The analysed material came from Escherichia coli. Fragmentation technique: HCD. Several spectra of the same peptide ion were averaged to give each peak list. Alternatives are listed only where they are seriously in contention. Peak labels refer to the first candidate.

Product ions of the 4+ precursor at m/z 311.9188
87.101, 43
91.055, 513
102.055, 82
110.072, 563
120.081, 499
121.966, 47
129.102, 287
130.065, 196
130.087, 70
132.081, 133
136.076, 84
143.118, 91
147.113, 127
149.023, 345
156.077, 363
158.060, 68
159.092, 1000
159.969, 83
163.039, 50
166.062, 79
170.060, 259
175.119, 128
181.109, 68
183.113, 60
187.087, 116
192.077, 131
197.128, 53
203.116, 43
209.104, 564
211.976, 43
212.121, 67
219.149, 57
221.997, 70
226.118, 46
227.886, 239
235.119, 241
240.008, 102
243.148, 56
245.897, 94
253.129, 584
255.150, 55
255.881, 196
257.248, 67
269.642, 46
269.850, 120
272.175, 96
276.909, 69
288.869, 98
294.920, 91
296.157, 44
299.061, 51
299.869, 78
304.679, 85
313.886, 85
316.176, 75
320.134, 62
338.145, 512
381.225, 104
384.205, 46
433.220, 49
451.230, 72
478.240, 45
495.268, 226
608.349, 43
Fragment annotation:
m/z 156.077: y1 +H
m/z 253.129: y2 +P
m/z 381.225: y3 +K
m/z 495.268: y4 +N
m/z 608.349: y5 +L
m/z 304.679: y5++
m/z 209.104: b2 +AH
m/z 338.145: b3 +E
m/z 451.230: b4 +L
m/z 226.118: b4++
m/z 235.119: y2-H2O
m/z 478.240: y4-NH3
m/z 320.134: b3-H2O
m/z 433.220: b4-H2O
m/z 181.109: a2
m/z 243.148: int. NK
m/z 102.055: immonium E
m/z 110.072: immonium H
m/z 159.092: immonium W
Peptide candidates:
1. AHELWLNKPH 99%
Modified residues: none; Chemical formula: C58H85N17O14; Calculated monoisotopic mass: 1243.6462 Da; Intensity explained: 47%; Protein's organism: Escherichia coli; Residues whose order the peaks leave open: A1-H2